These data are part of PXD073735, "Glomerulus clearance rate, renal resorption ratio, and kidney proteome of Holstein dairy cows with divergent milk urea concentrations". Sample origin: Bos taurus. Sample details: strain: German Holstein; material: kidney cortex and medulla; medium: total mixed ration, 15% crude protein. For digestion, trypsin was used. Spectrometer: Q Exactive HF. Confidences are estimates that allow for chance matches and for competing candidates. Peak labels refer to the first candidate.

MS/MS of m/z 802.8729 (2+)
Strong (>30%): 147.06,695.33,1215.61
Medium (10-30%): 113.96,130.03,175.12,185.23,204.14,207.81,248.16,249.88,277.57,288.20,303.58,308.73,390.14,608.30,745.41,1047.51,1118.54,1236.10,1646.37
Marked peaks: 248.16: y2, 390.14: b3, 608.30: y11²⁺, 695.33: y12²⁺, 745.41: y7, 1047.51: y9, 1118.54: y10, 1215.61: y11
Sequences that fit:
  TNC[+71.0371]PAC[+71.0371]QGPLTETK (very likely)
Modifications: propionamide on C3 and propionamide on C6
Chemical formula: C65H109N19O24S2
Precursor mass error: -1.4 ppm
Explained intensity: 51%
Cleavages seen: 6 of 13
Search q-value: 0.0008
Species: Bos taurus
Measured neutral mass: 1603.731 Da